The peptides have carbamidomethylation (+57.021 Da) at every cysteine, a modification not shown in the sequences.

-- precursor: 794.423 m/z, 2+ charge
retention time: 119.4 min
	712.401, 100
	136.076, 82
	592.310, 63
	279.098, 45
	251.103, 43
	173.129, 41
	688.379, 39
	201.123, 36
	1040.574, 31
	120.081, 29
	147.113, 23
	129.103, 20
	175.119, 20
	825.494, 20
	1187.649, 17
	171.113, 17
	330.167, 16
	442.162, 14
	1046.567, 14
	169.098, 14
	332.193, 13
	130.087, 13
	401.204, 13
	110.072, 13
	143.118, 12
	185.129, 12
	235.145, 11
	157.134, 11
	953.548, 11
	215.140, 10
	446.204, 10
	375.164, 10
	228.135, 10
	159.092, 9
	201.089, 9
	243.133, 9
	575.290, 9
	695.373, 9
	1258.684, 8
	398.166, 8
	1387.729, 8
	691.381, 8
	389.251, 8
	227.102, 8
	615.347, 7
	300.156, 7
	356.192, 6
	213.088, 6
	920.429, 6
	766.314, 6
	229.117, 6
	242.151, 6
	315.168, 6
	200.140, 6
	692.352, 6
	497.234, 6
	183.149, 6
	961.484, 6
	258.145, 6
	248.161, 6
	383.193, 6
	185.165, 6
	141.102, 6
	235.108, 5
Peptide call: TVEAFSQLPPETLR (near certain)
Modified residues: none
Formula: C71H114N18O23
Backbone bonds with an ion: 10 of 13
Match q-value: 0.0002
Species: Caenorhabditis elegans
Residues whose order the peaks leave open: T1-V2, P10-E11, T12-L13
Matched peaks: 120.081 is F immonium, 173.129 is a_2, 175.119 is y_1, 201.123 is b_2, 300.156 is int(VEA), 330.167 is b_3, 383.193 is b_4-18, 389.251 is y_3, 401.204 is b_4, 615.347 is y_5, 695.373 is y_6-17, 712.401 is y_6, 825.494 is y_7, 953.548 is y_8, 1040.574 is y_9, 1187.649 is y_10, 1258.684 is y_11, 1387.729 is y_12
Likely also present: DYYVGGLQVPYNAK, charge 2, m/z 793.90; its peaks: 147.113 is y_1, 279.098 is b_2, 332.193 is y_3, 442.162 is b_3, 592.310 is y_5, 691.381 is y_6, 1046.567 is y_10

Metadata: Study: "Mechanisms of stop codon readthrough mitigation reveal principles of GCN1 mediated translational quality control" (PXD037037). Organisms in this study: Caenorhabditis elegans and Homo sapiens. The digest was prepared with trypsin. The fragmentation method was HCD, and the measurements were made on Q Exactive HF.